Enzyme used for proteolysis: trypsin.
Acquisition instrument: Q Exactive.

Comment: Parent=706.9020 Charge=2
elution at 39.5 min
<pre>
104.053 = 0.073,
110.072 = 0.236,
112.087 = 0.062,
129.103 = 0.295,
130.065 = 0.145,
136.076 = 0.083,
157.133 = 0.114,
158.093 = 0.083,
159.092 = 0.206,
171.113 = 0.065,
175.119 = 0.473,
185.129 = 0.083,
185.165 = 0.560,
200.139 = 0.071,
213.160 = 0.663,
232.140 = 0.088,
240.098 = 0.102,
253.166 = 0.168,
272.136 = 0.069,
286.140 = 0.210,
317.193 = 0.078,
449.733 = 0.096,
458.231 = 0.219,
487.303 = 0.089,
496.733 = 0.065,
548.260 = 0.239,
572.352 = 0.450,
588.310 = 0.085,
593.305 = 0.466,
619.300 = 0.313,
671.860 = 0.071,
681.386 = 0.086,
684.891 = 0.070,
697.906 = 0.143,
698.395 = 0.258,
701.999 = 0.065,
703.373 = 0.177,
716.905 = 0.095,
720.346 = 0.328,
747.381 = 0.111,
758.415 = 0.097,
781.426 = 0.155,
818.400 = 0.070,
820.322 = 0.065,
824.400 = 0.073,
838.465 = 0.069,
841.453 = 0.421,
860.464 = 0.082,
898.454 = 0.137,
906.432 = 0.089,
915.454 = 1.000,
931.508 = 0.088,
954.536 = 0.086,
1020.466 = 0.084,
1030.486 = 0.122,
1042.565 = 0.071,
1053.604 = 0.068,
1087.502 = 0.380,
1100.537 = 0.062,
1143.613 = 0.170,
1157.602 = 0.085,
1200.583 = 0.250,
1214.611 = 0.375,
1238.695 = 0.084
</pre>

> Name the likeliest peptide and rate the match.
LRTGNLADLVANR 99%

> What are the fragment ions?
| m/z | ion |
|---|---|
| 175.119 | y(1) |
| 572.352 | y(5) |
| 758.415 | y(7) |
| 1042.565 | y(10) |
| 1143.613 | y(11) |
| 841.453 | b(8) |
| 954.536 | b(9) |
| 1053.604 | b(10) |
| 1238.695 | b(12) |
| 158.093 | y(1)-NH3 |
| 272.136 | y(2)-NH3 |
| 253.166 | b(2)-NH3 |
| 698.395 | parent-NH3²⁺ |
| 112.087 | immonium R-NH3 |
Another precursor seems to contribute: VLLGDPDSEAVAAR, 2+, precursor 706.88. Ions: b(2) 213.160, y(3) 317.193, y(7) 703.373, y(8) 818.400, y(9) 915.454, y(10) 1030.486, y(11) 1087.502, y(12) 1200.583